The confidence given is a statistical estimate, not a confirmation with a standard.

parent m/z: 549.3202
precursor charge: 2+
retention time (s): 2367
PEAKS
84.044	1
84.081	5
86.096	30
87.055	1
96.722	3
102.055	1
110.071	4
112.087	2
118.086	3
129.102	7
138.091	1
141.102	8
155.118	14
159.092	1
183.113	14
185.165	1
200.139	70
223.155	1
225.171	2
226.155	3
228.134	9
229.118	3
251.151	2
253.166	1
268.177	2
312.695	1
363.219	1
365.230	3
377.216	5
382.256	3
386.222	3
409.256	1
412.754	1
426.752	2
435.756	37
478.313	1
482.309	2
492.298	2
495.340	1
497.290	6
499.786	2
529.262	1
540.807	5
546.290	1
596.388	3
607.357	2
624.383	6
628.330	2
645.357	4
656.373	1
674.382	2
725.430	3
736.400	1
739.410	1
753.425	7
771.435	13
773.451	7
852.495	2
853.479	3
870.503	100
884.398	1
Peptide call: NIPKRLEEV, 0.99
Modified residues: none; Monoisotopic mass: 1096.6241 Da; Backbone bonds with an ion: 5 of 8; Source protein: Dixin (DIXDC1, Q155Q3); Residues: 617-625; Residues whose order the peaks leave open: R5-E8
Fragment ions: imm E-H2O = 84.044 | imm K-NH3 = 84.081 | imm L/I = 86.096 | a_1 = 87.055 | imm E = 102.055 | imm R-NH3 = 112.087 | y_1 = 118.086 | a_2 = 200.139 | internal PK = 226.155 | b_2 = 228.134 | y_2-H2O = 229.118 | internal PKR = 382.256 | y_7-H2O^2 = 426.752 | y_7^2 = 435.756 | y_8^2 = 492.298 | internal IPKR = 495.340 | prec-NH3^2 = 540.807 | internal PKRLE = 624.383 | y_5-NH3 = 628.330 | y_5 = 645.357 | internal PKRLEE = 753.425 | y_6 = 773.451 | y_7-H2O = 852.495 | y_7-NH3 = 853.479 | y_7 = 870.503

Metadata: Organism: Homo sapiens. A protease was not used on the sample before the peptides were measured. Fragment spectra were generated by HCD and measured on Orbitrap Fusion.